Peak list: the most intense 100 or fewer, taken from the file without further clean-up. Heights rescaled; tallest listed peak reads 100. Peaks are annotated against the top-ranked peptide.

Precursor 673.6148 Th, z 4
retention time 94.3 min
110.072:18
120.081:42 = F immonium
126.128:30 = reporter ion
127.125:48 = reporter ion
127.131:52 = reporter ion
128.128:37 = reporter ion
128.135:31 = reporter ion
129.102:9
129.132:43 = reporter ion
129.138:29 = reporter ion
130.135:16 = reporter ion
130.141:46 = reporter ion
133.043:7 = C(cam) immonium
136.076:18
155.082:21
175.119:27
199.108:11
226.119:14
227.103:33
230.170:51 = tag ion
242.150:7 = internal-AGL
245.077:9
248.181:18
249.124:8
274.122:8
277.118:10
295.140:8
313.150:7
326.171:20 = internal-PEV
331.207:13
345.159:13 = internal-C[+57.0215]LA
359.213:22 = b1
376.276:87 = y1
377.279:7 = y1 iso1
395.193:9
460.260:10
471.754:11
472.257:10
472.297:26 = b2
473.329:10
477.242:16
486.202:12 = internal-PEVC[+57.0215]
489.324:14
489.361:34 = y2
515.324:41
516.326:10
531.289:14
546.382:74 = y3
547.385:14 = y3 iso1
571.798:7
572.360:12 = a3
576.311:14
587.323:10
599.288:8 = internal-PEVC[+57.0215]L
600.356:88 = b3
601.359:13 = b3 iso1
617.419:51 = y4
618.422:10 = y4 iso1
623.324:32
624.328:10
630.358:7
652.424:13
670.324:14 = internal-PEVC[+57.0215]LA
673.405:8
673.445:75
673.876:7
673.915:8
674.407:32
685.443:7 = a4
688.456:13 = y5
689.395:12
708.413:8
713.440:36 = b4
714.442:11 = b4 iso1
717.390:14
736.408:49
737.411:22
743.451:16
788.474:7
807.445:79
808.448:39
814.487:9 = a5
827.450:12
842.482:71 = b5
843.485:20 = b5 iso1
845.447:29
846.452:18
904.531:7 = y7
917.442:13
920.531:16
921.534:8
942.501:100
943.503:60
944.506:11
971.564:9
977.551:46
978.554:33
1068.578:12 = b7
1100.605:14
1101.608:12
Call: [+229.1629]-ELQLEPEVC[+57.0215]LAFEDTAAGLK[+229.1629], 99%
Mods: a TMT 6/10/11-plex tag on the N-terminus, carbamidomethylation on C9 and a TMT 6/10/11-plex tag on K20; Elemental formula: C114[13C]8H197N25[15N]2O38S; Precursor error: +2.2 ppm; Share of listed intensity explained: 48%; Source protein: HAD-superfamily hydrolase subfamily IA, variant 3 (Synpcc7942_1885, Q31M04); Residues: 171-190; Measured neutral mass: 2690.430 Da; Order taken from the database: P6-E7, V8-E13, D14-T15
Probably mixed in: [+229.1629]-ETYLALGVPGASVAEGVR, charge 3, m/z 673.38; its peaks: 175.119 (y1) | 331.207 (y3) | 460.260 (b2) | 531.289 (y5) | 623.324 (b3) | 630.358 (y6) | 717.390 (y7) | 736.408 (b4) | 807.445 (b5) | 845.447 (y9) | 920.531 (b6) | 942.501 (y10) | 977.551 (b7)

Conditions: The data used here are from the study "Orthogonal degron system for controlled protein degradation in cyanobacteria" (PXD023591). The analysed material came from Synechococcus elongatus PCC 7942 = FACHB-805. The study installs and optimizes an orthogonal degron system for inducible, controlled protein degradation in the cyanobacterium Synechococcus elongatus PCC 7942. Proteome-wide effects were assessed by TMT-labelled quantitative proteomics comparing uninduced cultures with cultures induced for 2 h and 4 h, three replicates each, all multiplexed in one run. Proteins were proteolysed with trypsin.